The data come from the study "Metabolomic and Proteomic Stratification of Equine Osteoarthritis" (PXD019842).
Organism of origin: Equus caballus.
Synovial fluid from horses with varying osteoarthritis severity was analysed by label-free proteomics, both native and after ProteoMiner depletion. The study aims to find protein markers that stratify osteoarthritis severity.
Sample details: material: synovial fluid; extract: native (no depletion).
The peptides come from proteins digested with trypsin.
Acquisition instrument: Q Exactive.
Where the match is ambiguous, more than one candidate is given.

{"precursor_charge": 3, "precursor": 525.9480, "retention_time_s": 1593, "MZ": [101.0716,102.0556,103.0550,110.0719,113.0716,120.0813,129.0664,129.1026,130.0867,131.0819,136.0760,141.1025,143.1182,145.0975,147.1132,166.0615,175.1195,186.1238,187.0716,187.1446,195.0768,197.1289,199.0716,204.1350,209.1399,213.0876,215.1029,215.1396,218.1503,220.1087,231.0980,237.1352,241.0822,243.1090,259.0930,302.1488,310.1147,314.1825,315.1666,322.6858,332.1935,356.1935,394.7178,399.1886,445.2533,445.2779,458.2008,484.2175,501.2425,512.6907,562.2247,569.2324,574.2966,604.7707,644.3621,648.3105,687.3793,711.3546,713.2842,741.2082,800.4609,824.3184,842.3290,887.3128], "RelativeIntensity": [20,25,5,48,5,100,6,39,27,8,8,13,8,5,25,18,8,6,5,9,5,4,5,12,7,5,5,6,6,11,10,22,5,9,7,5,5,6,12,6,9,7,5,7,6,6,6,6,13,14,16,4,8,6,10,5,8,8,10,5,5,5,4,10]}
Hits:
* [+57.0215]-KNSNFQLNQLQGK (prob. 65%)
* K[+57.0215]NSNFQLNQLQGK (prob. 15%)
The peaks do not settle the modification site.
Identified fragments for the leading candidate: y1 +K = 147.11, y2 +G = 204.14, y3 +Q = 332.19, y4 +L = 445.28, y6 +NQ = 687.38, y7 +L = 800.46, b1 +[+57.0215]-K = 186.12, b4 +NSN = 501.24, b5 +F = 648.31, y1-H2O = 129.10, y1-NH3 = 130.09, y3-H2O = 314.18, y3-NH3 = 315.17, b4-NH3 = 484.22, internal QLN = 356.19, imm. Q = 101.07, imm. F = 120.08